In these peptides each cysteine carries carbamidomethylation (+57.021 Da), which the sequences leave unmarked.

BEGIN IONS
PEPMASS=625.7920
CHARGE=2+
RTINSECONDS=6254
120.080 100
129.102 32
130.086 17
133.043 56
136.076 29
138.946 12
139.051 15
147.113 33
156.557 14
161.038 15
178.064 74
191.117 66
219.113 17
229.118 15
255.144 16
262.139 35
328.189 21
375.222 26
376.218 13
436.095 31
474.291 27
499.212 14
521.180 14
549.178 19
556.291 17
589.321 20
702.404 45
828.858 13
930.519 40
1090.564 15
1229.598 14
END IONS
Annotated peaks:
133.043 → a(1)
702.404 → y(6)
930.519 → y(8)
262.139 → y(2)
147.113 → y(1)
129.102 → y(1)-18
436.095 → b(3)
474.291 → y(4)
375.222 → y(3)
328.189 → int. LDV
589.321 → y(5)
549.178 → b(4)
130.086 → y(1)-17
229.118 → int. DI
Suggested sequence: CCDILDVLDK, probability 0.99
Elemental formula: C51H87N13O19S2
Monoisotopic mass: 1249.5683 Da
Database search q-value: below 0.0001
From protein: 14-3-3 protein epsilon (YWHAE, P62258)
Location: 97-106
Observed mass: 1249.569 Da

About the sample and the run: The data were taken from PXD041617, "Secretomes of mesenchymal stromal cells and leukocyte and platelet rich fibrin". The biological material was derived from Homo sapiens. The sample: material: L-PRF conditioned medium; extract: conditioned medium, 3 kDa ultrafiltration. Protease used: trypsin. MS instrument: LTQ Orbitrap Elite | fragmentation: HCD.